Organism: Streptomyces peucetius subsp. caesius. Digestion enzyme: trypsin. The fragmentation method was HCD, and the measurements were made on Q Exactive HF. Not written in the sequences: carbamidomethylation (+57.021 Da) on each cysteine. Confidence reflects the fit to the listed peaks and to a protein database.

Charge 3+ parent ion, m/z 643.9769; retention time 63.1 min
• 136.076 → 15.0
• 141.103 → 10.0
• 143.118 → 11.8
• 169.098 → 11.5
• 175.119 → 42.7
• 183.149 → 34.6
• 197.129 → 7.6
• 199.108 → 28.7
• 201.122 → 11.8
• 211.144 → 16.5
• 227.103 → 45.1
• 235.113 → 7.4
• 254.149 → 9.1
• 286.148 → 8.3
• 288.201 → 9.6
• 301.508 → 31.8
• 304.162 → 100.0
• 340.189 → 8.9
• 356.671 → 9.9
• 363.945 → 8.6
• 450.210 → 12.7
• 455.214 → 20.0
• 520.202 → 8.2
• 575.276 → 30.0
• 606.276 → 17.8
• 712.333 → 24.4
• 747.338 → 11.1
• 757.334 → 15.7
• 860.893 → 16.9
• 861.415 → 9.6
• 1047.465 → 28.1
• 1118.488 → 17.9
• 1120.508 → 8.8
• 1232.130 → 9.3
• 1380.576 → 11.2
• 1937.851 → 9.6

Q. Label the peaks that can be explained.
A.
ion	m/z
y1	175.119
y2	304.162
y5	575.276
y6	712.333
y6++	356.671
y9	1047.465
y10	1118.488
y12	1380.576
y13++	747.338
y16+++	606.276
b2	211.144
y2-H2O	286.148
a2	183.149
int(PE-CO)	199.108
int(PE)	227.103
int(PELD)	455.214

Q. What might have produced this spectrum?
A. LPPELDFAGMFHGVDER
Match confidence: 99%